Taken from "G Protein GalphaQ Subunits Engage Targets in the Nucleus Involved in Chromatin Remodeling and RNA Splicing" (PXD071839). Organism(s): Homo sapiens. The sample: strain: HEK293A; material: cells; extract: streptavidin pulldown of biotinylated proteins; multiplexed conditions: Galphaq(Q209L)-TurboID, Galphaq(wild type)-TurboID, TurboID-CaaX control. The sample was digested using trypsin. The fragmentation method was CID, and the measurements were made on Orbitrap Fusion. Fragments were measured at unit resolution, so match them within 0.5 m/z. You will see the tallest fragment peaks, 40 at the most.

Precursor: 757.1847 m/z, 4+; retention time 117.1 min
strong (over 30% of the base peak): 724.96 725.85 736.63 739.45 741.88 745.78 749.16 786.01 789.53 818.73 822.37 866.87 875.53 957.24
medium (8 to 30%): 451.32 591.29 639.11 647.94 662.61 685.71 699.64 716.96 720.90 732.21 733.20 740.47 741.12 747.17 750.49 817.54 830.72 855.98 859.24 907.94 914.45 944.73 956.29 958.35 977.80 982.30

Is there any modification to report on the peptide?
Yes, it carries a TMTpro tag on the N-terminus, a TMTpro tag on K15 and a TMTpro tag on K19.

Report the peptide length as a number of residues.
19 residues long.

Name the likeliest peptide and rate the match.
[TMTpro]-QVQFHQGFGDLAVLK[TMTpro]PSNK[TMTpro] 99%

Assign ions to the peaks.
451.32 → y1+
647.94 → y6++
724.96 → b10++
733.20 → y8++
749.16 → y4+
866.87 → b13++
875.53 → y11++
977.80 → y13++